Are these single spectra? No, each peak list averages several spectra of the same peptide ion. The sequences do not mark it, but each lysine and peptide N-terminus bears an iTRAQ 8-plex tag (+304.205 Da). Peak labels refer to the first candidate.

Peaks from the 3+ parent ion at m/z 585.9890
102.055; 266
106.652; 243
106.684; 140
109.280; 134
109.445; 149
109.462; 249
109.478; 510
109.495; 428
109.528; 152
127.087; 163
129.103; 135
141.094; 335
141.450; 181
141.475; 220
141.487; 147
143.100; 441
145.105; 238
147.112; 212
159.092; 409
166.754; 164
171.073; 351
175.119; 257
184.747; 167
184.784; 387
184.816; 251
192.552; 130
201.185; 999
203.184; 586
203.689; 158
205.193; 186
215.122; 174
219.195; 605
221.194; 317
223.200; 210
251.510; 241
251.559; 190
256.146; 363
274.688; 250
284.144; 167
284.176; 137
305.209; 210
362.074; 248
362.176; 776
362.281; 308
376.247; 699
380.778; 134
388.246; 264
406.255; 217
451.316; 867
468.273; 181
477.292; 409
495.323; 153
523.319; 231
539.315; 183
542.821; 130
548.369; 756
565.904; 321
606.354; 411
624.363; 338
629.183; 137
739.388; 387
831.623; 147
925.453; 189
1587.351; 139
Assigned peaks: 451.316 y1; 548.369 y2; 606.354 b3-H2O; 477.292 b2; 159.092 imm. W; 739.388 b4; 624.363 b3; 102.055 imm. E; 274.688 y2^2; 406.255 b1; 305.209 tag ion; 925.453 b6
Best candidate: TAFDEGPWPK
Chance of being right: 99%
Monoisotopic mass: 1754.9453 Da; Bond coverage: 7 of 9; Stretches of unproven order: E5-G6, P7-W8

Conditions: This sample is of Arabidopsis thaliana origin. How were the ions fragmented? By HCD.